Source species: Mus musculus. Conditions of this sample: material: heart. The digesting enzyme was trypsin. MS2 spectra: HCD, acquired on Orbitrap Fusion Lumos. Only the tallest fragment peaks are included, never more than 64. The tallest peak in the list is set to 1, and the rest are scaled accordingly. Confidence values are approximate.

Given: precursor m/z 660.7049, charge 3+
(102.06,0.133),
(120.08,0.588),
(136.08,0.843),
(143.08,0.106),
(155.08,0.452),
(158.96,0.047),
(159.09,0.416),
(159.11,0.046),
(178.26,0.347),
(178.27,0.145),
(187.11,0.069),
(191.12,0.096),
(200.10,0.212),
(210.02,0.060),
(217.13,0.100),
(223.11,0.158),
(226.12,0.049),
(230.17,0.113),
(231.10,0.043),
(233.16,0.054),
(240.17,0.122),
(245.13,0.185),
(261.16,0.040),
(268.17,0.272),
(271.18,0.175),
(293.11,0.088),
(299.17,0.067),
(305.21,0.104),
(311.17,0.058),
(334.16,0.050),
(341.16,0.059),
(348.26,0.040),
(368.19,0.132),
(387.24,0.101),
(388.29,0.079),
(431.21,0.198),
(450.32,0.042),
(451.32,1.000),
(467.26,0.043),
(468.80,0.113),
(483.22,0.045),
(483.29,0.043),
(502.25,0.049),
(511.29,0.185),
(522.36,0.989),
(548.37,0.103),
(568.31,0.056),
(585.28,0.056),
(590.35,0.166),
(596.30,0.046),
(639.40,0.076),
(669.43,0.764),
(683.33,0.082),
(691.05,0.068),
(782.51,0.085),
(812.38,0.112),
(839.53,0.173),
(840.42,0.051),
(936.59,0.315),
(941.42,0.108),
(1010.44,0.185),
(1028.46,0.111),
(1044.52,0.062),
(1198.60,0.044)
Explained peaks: 102.06 (immonium E), 120.08 (immonium F), 143.08 (b2), 155.08 (internal PG), 159.09 (immonium W), 159.11 (internal VS-CO), 187.11 (internal VS), 200.10 (b3), 217.13 (internal PF-CO), 233.16 (internal LF-CO), 245.13 (internal PF), 261.16 (internal LF), 268.17 (internal PGL), 271.18 (a4), 299.17 (b4), 305.21 (cleaved tag), 334.16 (internal FW), 341.16 (internal WPG), 368.19 (b5-H2O), 431.21 (internal PFW), 451.32 (y1), 467.26 (b6-H2O), 468.80 (y6²⁺), 522.36 (y2), 585.28 (internal PFWPG), 596.30 (b7-H2O), 669.43 (y3), 782.51 (y4), 839.53 (y5), 840.42 (b9-H2O), 936.59 (y6), 1044.52 (b10), 1198.60 (b12)
Best match: AAGVSVEPFWPGLFAK[TMTpro]
ID confidence: 0.99
Chemical formula: C90[13C]7H143N19[15N]2O23; Calculated monoisotopic mass: 1979.0841 Da; Mass error: +4.4 ppm; Explained intensity: 65%; Backbone bonds with an ion: 9 of 15; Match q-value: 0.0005; Protein match: Large ribosomal subunit protein P1 (Rplp1, P47955); Neutral mass: 1979.093 Da